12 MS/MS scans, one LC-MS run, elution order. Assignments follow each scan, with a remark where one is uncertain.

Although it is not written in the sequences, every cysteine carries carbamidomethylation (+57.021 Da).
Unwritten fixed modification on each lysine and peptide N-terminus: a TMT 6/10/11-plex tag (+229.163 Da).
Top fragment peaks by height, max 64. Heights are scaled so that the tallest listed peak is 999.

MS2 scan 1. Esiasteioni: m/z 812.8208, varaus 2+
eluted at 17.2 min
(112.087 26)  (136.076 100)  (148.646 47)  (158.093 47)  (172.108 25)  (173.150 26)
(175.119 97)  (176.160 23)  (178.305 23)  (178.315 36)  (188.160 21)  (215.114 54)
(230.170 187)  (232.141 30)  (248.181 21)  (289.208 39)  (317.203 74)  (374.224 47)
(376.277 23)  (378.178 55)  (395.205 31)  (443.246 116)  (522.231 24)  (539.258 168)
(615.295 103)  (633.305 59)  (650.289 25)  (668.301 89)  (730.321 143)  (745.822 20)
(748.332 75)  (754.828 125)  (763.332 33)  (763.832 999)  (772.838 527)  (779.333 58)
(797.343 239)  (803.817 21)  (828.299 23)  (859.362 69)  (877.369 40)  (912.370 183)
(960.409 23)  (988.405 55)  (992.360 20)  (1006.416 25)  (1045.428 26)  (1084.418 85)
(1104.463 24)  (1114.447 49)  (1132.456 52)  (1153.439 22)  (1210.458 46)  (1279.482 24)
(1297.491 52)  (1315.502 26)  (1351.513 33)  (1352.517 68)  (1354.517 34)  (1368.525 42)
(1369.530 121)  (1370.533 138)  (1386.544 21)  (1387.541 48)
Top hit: SGS[+79.9663]GDDEEGSYGR
P(correct): 0.99
Not ruled out: n/a
Interpreted peaks:
precursor-H3PO4(2+)	763.832
y7	797.343
tag ion	230.170
y8	912.370
y5	539.258
b6-H3PO4	730.321
b3-H3PO4	443.246
b5-H3PO4	615.295
Y immonium	136.076
y1	175.119
y6	668.301
y10	1084.418
b1	317.203
b7-H3PO4	859.362
y7-H2O	779.333
y3-NH3	378.178
b8-H3PO4	988.405
y2-NH3	215.114
b10-H3PO4	1132.456
b2	374.224
y1-NH3	158.093
y12-H3PO4	1210.458
a1	289.208
y3	395.205
y2	232.141
b9-H3PO4	1045.428
R-NH3 immonium	112.087
y6-H2O	650.289
y5-NH3	522.231
b6	828.299
y11-H3PO4	1153.439
precursor-H2O(2+)	803.817

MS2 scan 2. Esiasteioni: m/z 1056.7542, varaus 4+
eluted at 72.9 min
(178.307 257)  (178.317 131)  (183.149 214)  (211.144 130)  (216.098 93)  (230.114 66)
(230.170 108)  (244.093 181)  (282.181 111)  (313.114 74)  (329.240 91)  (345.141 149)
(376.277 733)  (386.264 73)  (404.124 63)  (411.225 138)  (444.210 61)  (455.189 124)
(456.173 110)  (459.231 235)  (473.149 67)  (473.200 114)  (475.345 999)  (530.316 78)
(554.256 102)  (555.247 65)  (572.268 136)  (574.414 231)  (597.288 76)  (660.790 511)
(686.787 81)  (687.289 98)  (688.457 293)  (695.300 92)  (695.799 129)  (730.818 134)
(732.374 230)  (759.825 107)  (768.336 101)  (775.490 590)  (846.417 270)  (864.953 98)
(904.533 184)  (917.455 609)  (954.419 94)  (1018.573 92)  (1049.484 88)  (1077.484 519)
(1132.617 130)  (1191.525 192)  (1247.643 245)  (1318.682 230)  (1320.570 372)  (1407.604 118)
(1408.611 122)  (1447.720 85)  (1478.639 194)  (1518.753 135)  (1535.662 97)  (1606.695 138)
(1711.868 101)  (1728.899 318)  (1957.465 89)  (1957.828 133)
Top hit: VGSGSDNACNESAGASMVQTQDVPIAEADNNESNVVK isolated at M+1
P(correct): 0.95
Not ruled out: n/a
Interpreted peaks:
y2	475.345
y1	376.277
b8	917.455
y5	775.490
b9	1077.484
b11	1320.570
y14	1728.899
y4	688.457
b7	846.417
y9	1247.643
y3	574.414
y10	1318.682
b6	732.374
PI-CO internal	183.149
b13	1478.639
b10	1191.525
y6	904.533
NE internal	244.093
TQD internal	345.141
b15	1606.695
PIAE internal	411.225
y12	1518.753
PI internal	211.144
y8	1132.617
b12 M+1	1408.611
b12	1407.604
QTQD internal	473.200
PIA internal	282.181
tag ion	230.170
y14-NH3	1711.868
y14(2+)	864.953
b14	1535.662
SAG internal	216.098
y7	1018.573
b1	329.240
a9	1049.484
y11	1447.720
b4	530.316
PIAEAD internal	597.288
b2	386.264
QT internal	230.114
CNE internal	404.124
TQDV internal	444.210

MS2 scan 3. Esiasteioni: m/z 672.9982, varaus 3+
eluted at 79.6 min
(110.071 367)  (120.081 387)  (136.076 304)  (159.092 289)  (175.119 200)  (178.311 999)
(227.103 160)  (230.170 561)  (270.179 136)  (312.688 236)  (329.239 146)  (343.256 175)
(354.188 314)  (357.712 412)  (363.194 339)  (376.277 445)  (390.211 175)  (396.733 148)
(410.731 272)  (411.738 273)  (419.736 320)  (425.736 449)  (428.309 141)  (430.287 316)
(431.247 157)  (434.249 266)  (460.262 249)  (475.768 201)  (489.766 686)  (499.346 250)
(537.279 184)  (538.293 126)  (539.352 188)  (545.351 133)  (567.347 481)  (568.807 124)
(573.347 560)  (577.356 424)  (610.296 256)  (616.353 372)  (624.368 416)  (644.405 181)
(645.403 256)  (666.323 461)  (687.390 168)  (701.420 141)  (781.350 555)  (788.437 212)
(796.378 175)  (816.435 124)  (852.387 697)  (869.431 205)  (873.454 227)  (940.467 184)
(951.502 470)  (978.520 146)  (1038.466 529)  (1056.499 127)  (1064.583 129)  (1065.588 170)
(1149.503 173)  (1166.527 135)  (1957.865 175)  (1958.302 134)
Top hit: LSHGPEQWADEFASGR isolated at M+1
P(correct): 0.99
Not ruled out: n/a
Interpreted peaks:
y8	852.387
b7(2+)	489.766
tag ion	230.170
y7	781.350
y9	1038.466
b3	567.347
y6	666.323
b6(2+)	425.736
b4	624.368
F immonium	120.081
H immonium	110.071
b2	430.287
W immonium	159.092
b4(2+)	312.688
y1	175.119
a3	539.352
y5	537.279
b1	343.256
y4	390.211
y10-NH3	1149.503
b7	978.520
y10	1166.527

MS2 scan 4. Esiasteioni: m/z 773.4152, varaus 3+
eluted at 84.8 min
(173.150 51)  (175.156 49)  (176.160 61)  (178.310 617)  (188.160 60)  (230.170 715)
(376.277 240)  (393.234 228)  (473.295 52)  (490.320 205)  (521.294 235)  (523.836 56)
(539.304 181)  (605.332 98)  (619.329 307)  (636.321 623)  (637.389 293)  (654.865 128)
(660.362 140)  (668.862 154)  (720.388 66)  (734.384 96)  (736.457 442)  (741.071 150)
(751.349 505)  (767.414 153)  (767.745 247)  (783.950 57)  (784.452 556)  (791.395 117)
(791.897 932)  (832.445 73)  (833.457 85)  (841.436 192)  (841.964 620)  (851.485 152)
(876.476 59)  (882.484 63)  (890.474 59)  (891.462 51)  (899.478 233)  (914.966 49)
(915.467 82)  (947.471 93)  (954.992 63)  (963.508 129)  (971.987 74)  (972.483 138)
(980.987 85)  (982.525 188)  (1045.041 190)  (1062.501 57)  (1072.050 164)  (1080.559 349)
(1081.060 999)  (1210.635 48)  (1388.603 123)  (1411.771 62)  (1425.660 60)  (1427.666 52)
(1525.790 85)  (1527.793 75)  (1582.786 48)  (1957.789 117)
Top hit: YQN[+0.9840]DKEVMDVFNK
P(correct): 0.99
Not ruled out: n/a
Interpreted peaks:
b9(2+)	791.897
tag ion	230.170
b3	636.321
y10(2+)	841.964
y9(2+)	784.452
b4	751.349
y4	736.457
b6(2+)	619.329
y3	637.389
precursor-NH3(3+)	767.745
y1	376.277
b2	521.294
y11(2+)	899.478
b1	393.234
y2	490.320
b10(2+)	841.436
y6	982.525
b7(2+)	668.862
precursor-H2O(3+)	767.414
y5	851.485
b12(2+) M+1	972.483
y12(2+)	963.508
b8(2+)	734.384
b11(2+) M+1	915.467
b12(2+)	971.987
y12-NH3(2+)	954.992
y11-H2O(2+)	890.474
y2-NH3	473.295
b11(2+)	914.966
b9	1582.786
y8	1210.635

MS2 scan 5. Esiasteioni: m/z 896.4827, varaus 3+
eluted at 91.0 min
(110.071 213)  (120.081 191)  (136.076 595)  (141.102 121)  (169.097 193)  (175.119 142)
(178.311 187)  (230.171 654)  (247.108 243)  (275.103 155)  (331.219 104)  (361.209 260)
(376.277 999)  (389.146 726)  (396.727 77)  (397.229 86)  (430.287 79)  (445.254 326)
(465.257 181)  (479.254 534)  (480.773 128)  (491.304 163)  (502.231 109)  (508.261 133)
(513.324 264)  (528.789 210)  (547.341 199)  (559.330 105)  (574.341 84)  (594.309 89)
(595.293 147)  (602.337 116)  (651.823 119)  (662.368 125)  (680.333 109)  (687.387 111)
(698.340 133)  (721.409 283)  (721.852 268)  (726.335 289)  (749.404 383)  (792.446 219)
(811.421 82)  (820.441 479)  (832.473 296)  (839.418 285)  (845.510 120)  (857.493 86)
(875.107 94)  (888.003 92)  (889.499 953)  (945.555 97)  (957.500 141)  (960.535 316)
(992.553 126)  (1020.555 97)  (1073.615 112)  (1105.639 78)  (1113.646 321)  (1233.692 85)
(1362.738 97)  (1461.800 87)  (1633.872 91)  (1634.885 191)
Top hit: LYQDAHVMDGTLPAIGLDNGK isolated at M+1
P(correct): 0.99
Not ruled out: n/a
Interpreted peaks:
y1	376.277
tag ion	230.171
Y immonium	136.076
b6(2+)	479.254
b5	820.441
b4	749.404
y9	1113.646
y6	832.473
a4	721.409
b11-H2O(2+)	721.852
a5	792.446
H immonium	110.071
b7(2+)	528.789
y3	547.341
b6	957.500
y4	662.368
b9(2+)	651.823
b10(2+)	680.333
y7	945.555
b8(2+)	594.309

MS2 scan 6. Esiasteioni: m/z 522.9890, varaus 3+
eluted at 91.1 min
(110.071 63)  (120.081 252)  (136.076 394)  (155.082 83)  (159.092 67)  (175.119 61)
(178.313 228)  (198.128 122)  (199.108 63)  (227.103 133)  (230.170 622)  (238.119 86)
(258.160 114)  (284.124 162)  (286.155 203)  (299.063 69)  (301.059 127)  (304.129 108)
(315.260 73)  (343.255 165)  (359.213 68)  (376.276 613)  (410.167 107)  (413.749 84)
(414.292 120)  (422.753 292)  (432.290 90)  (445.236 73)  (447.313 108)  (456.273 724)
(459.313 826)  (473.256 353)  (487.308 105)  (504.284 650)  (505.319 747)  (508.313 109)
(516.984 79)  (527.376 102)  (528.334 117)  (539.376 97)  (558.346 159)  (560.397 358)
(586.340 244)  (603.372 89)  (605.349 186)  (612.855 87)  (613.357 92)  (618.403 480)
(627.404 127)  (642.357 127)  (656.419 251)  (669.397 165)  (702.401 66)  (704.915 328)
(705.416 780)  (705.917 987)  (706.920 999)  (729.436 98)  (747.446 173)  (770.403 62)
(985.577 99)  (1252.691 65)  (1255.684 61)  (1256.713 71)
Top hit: LALETIDLAK with a sodium ion in place of a proton (+21.982 Da) (unlocalised)
P(correct): 0.90
Not ruled out: n/a
Interpreted peaks:
y6(2+)	456.273
tag ion	230.170
y1	376.276
y3	560.397
b4	656.419
b1	343.255
b2	414.292
y2	447.313
b3	527.376
y9(2+) M+1	613.357
y9(2+)	612.855
precursor-H2O(3+)	516.984
a1	315.260

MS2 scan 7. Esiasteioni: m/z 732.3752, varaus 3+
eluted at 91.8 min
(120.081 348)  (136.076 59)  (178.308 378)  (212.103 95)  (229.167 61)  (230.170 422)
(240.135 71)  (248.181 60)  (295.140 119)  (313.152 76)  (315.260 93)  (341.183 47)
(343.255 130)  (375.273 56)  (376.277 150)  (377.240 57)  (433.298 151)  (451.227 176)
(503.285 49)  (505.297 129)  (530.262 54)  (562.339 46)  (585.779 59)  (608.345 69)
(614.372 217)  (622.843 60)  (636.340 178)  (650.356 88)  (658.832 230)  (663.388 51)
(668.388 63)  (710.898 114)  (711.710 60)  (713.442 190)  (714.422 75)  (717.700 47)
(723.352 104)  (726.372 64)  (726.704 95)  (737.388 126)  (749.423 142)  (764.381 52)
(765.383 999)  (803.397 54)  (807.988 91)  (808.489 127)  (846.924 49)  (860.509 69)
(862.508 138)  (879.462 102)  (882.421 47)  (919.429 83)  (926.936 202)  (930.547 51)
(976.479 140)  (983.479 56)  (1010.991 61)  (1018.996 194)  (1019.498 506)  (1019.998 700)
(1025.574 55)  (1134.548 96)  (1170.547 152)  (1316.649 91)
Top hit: ICFVLYPGDESTEGK + a sodium ion in place of a proton (+21.982 Da) (site open)
P(correct): 0.90
Not ruled out: n/a
Interpreted peaks:
tag ion	230.170
F immonium	120.081
y14(2+)	926.936
y9	1170.547
y2	433.298
y1	376.277
b4	749.423
b5	862.508
b1	343.255
y6	879.462
precursor-NH3(3+)	726.704
a1	315.260
b9	1316.649
b3	650.356
precursor-H2O(3+)	726.372
y9(2+)	585.779
Y immonium	136.076
b6	1025.574
y12-H2O(2+)	764.381
y4	663.388
y13(2+)	846.924
b2	503.285
y3	562.339

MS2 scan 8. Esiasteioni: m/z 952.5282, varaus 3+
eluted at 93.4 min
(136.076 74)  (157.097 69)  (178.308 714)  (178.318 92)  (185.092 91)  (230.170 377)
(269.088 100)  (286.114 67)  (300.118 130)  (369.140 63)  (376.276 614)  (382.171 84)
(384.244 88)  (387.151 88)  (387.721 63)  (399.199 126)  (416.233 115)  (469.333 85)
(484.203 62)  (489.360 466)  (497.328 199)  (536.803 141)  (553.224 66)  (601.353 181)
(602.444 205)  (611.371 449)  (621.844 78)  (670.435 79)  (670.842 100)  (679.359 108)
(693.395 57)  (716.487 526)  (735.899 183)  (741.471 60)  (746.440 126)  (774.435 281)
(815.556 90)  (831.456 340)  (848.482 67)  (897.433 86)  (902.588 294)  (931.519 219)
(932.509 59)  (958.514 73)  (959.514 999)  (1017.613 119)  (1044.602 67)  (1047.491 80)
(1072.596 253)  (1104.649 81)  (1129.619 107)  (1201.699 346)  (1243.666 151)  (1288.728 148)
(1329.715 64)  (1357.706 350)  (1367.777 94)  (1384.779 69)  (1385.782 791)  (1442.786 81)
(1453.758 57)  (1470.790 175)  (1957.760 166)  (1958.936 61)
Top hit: PGINYGQLGNNLPSPSDSVNLIK
P(correct): 0.99
Not ruled out: n/a
Interpreted peaks:
b7	959.514
y11	1385.782
y1	376.276
y4	716.487
y2	489.360
b4	611.371
tag ion	230.170
b11	1357.706
y9	1201.699
b6	831.456
y6	902.588
b5	774.435
b8	1072.596
a7	931.519
y3	602.444
b3	497.328
y9(2+)	601.353
b12	1470.790
b10	1243.666
y10	1288.728
PSD internal	300.118
LGNN internal	399.199
a5	746.440
y7	1017.613
b9	1129.619
y11-H2O	1367.777
PS internal	185.092
y5	815.556
b2	384.244
SPSD internal	387.151
a3	469.333
a12	1442.786
y8	1104.649
Y immonium	136.076
PS-CO internal	157.097
GNN internal	286.114
a8	1044.602
a11	1329.715
PSPSD internal	484.203
b12-NH3	1453.758
y11(2+)	693.395

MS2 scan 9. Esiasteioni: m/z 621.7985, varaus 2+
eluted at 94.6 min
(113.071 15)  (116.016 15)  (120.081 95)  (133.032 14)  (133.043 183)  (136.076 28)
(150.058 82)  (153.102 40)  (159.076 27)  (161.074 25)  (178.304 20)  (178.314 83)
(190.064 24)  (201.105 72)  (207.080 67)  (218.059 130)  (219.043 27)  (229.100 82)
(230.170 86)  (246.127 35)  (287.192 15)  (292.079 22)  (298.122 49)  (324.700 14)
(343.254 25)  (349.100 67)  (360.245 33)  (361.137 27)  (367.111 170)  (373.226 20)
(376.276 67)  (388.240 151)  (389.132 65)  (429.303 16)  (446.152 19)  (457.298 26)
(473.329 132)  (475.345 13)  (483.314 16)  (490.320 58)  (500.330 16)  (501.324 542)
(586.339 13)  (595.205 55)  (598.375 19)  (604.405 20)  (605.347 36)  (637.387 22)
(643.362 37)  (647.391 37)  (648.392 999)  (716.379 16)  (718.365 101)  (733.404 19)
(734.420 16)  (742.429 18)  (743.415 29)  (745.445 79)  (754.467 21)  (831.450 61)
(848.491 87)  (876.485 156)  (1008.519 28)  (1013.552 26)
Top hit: GTLFPMCGM
P(correct): 0.99
Not ruled out: n/a
Interpreted peaks:
b4	648.392
b3	501.324
C(cam) immonium	133.043
y3	367.111
b6	876.485
b2	388.240
a3	473.329
CG internal	218.059
F immonium	120.081
a6	848.491
tag ion	230.170
y1	150.058
PM internal	229.100
b5	745.445
PM-CO internal	201.105
y2	207.080
y3-H2O	349.100
PMC internal	389.132
y5	595.205
a2	360.245
CG-CO internal	190.064
MC internal	292.079
PMCG internal	446.152
b3-H2O	483.314
b1	287.192

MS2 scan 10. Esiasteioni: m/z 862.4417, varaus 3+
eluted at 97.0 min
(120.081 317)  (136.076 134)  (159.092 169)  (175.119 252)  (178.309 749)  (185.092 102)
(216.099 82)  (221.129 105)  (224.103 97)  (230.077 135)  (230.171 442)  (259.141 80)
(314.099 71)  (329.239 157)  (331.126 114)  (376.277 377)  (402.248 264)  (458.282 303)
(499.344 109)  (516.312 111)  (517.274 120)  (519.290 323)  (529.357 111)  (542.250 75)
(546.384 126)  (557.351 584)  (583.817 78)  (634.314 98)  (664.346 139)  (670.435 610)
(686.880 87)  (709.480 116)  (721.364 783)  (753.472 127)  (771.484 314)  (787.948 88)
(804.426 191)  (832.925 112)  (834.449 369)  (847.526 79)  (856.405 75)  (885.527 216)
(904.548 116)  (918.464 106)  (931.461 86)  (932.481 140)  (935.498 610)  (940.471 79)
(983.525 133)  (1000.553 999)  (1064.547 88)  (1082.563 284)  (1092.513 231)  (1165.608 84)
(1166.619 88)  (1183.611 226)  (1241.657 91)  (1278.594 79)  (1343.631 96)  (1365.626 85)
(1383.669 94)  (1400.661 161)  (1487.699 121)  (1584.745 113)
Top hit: VEVITNDPSGCTFTLGFDNLR isolated at M+1
P(correct): 0.99
Not ruled out: n/a
Interpreted peaks:
b7	1000.553
y6	721.364
b4	670.435
y8	935.498
b3	557.351
tag ion	230.171
y7	834.449
F immonium	120.081
b5	771.484
b2	458.282
y9	1082.563
y3	402.248
y1	175.119
y10	1183.611
b6	885.527
y12	1400.661
b1	329.239
y5	664.346
ND internal	230.077
b7-NH3	983.525
b5-H2O	753.472
y13	1487.699
y4	517.274
TND internal	331.126
y14	1584.745
a3	529.357
y8-NH3	918.464
PS internal	185.092
b11-H2O	1383.669
b10	1241.657
b9-H2O	1166.619
y9-H2O	1064.547
y10-H2O	1165.608
TN internal	216.099
y4(2+)	259.141

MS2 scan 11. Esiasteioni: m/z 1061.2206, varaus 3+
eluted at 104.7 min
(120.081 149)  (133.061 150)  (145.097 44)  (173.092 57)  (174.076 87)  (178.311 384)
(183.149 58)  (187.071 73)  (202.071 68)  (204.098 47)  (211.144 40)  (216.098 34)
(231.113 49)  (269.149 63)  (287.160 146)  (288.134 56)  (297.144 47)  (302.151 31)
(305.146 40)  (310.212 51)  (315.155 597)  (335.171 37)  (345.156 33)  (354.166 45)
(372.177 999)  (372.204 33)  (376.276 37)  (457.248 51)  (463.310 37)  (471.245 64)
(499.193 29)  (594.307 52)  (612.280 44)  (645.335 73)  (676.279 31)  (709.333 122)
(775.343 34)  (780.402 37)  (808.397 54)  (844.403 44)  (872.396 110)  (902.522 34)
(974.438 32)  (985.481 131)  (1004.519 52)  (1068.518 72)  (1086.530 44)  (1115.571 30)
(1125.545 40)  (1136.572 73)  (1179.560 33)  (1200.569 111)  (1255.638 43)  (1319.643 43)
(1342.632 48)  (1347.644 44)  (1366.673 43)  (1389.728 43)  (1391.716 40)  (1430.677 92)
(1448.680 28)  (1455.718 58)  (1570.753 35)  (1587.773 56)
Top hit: IMSLIDSGNVEPTELLADM[+15.9949]DSQISK isolated at M+1
P(correct): 0.35
Not ruled out: SSEHVESKSASEMDNGPAKM[+15.9949]K, 0.05; IMSLIDSGN[+0.9840]VEPTELLADM[+15.9949]DSQISK, 0.05; another sequence or form, 0.55
Interpreted peaks, taking the likeliest candidate:
y1	376.276
y2	463.310
b6	902.522

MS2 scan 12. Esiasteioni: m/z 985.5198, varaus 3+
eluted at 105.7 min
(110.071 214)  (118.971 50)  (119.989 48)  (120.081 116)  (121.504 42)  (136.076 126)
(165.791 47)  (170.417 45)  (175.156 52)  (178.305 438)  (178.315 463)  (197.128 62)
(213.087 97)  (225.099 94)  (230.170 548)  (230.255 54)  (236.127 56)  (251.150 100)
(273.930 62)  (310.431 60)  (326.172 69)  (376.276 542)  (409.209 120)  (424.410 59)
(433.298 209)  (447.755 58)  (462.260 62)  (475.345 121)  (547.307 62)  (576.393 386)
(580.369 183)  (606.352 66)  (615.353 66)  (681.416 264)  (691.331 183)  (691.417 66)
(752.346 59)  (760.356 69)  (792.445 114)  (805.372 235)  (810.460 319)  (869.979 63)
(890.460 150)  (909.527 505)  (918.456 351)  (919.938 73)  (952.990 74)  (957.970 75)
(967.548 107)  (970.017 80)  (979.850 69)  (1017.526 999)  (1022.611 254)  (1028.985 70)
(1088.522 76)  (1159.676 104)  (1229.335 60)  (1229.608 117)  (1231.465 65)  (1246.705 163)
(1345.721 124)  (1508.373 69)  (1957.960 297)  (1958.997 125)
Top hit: TMNDGGIVPDLTTYSHLVETFGK isolated at M+1
P(correct): 0.99
Not ruled out: n/a
Interpreted peaks:
b8	1017.526
tag ion	230.170
y1	376.276
y6	909.527
b7	918.456
y5	810.460
y4	681.416
y7	1022.611
b6	805.372
H immonium	110.071
y2	433.298
y3	580.369
b4	691.331
y9	1246.705
a7	890.460
Y immonium	136.076
b10	1229.608
F immonium	120.081
y5-H2O	792.445
y8	1159.676
HL internal	251.150
PD internal	213.087
SH internal	225.099
b16-NH3(2+)	957.970
PDL internal	326.172
b2	462.260
VP internal	197.128

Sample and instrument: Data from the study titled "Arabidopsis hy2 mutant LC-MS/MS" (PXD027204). Sample origin: Arabidopsis thaliana. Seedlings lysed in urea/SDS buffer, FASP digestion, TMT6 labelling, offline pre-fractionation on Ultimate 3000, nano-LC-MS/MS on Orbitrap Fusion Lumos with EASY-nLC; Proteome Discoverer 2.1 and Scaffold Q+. Recorded for this sample: strain: Col-4; material: seedlings; genotype: wild type; medium: half-strength Murashige and Skoog, 1% sucrose, agar; fraction: 5. The digestion used trypsin. Instrument used: Orbitrap Fusion Lumos. Fragmentation used: HCD.